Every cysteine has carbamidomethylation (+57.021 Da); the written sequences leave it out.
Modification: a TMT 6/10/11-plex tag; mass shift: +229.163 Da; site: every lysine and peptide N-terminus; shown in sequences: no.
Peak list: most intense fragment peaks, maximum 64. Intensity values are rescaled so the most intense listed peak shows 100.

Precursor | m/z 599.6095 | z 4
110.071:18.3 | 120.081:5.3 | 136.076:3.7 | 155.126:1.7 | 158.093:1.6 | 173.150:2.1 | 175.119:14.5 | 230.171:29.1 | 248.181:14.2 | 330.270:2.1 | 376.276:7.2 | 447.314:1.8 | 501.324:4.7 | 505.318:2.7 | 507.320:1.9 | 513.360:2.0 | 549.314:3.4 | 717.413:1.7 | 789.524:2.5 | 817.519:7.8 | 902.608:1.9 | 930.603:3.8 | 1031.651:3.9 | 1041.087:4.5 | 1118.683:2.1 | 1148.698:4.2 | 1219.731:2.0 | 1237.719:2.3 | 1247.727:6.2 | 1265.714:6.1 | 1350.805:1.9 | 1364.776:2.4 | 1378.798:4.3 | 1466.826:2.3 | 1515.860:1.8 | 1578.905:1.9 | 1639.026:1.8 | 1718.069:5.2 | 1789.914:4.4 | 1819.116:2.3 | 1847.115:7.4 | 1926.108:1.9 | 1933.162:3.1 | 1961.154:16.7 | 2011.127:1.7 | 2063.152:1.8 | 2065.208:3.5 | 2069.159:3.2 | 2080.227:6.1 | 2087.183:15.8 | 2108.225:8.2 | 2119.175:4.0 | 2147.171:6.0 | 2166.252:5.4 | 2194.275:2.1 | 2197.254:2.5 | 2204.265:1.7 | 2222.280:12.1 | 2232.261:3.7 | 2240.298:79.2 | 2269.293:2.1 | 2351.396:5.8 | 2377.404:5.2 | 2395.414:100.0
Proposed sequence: TKELTSELKENFIR (99%)
Calculated mass: 2394.4091 Da; Precursor mass error: -0.1 ppm; Matched intensity: 50%; Backbone bonds with an ion: 11 of 13; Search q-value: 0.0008; Organism: Homo sapiens; Neutral mass: 2394.409 Da; Order not fixed by the main ion series: K2-E3, L8-K9
Marked peaks:
110.071:18.3 "unknown" | 120.081:5.3 "F immonium" | 136.076:3.7 "unknown" | 155.126:1.7 "unknown" | 158.093:1.6 "y1-17" | 173.150:2.1 "unknown" | 175.119:14.5 "y1" | 230.171:29.1 "intact tag" | 248.181:14.2 "unknown" | 330.270:2.1 "unknown" | 376.276:7.2 "unknown" | 447.314:1.8 "unknown" | 501.324:4.7 "unknown" | 505.318:2.7 "unknown" | 507.320:1.9 "b5-18^2" | 513.360:2.0 "unknown" | 549.314:3.4 "y4" | 717.413:1.7 "unknown" | 789.524:2.5 "a3" | 817.519:7.8 "b3" | 902.608:1.9 "a4" | 930.603:3.8 "b4" | 1031.651:3.9 "b5" | 1041.087:4.5 "unknown" | 1118.683:2.1 "b6" | 1148.698:4.2 "y7" | 1219.731:2.0 "a7" | 1237.719:2.3 "unknown" | 1247.727:6.2 "b7" | 1265.714:6.1 "unknown" | 1350.805:1.9 "unknown" | 1364.776:2.4 "y9" | 1378.798:4.3 "unknown" | 1466.826:2.3 "unknown" | 1515.860:1.8 "unknown" | 1578.905:1.9 "y11" | 1639.026:1.8 "unknown" | 1718.069:5.2 "b9" | 1789.914:4.4 "unknown" | 1819.116:2.3 "a10" | 1847.115:7.4 "b10" | 1926.108:1.9 "unknown" | 1933.162:3.1 "a11" | 1961.154:16.7 "b11" | 2011.127:1.7 "unknown" | 2063.152:1.8 "unknown" | 2065.208:3.5 "y13" | 2069.159:3.2 "unknown" | 2080.227:6.1 "a12" | 2087.183:15.8 "unknown" | 2108.225:8.2 "b12" | 2119.175:4.0 "unknown" | 2147.171:6.0 "unknown" | 2166.252:5.4 "unknown" | 2194.275:2.1 "unknown" | 2197.254:2.5 "unknown" | 2204.265:1.7 "b13-17" | 2222.280:12.1 "unknown" | 2232.261:3.7 "unknown" | 2240.298:79.2 "unknown" | 2269.293:2.1 "unknown" | 2351.396:5.8 "unknown" | 2377.404:5.2 "unknown" | 2395.414:100.0 "precursor"

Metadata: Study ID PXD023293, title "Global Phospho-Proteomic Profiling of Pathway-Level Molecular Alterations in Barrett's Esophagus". The sample was obtained from Homo sapiens. Experimental condition: material: esophageal biopsy; multiplexed: Barrett's esophagus, paired adjacent normal and non-Barrett's control biopsies. The peptides come from proteins digested with trypsin. Instrument used: Q Exactive HF-X. Processing: isotope clusters collapsed and converted to charge 1; other peaks left as measured.